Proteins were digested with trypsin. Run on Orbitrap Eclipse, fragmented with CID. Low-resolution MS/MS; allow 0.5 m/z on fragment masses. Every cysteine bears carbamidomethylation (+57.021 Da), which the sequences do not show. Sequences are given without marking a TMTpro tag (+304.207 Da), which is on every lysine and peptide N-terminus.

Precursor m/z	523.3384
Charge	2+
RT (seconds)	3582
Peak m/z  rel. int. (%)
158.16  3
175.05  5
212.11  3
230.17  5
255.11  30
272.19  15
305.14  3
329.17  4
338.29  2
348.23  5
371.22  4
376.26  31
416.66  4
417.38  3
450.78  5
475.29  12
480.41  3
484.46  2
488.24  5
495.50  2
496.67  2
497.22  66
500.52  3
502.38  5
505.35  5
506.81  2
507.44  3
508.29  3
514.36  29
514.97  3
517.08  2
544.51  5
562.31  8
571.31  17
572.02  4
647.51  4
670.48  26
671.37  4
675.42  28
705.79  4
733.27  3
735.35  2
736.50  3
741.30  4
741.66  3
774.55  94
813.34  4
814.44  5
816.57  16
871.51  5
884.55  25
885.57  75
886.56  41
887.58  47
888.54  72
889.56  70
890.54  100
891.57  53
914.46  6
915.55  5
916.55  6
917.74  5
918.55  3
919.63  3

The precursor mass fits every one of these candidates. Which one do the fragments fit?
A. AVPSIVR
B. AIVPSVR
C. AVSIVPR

Answer: C (AVSIVPR).

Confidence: high
Peak assignments: 774.55 [b5] | 376.26 [b1] | 255.11 [y2-17] | 514.36 [precursor-18^2] | 675.42 [b4] | 670.48 [y6] | 571.31 [y5] | 272.19 [y2] | 475.29 [b2] | 562.31 [b3] | 348.23 [a1] | 871.51 [b6] | 175.05 [y1] | 371.22 [y3] | 671.37 [y6 iso1] | 158.16 [y1-17]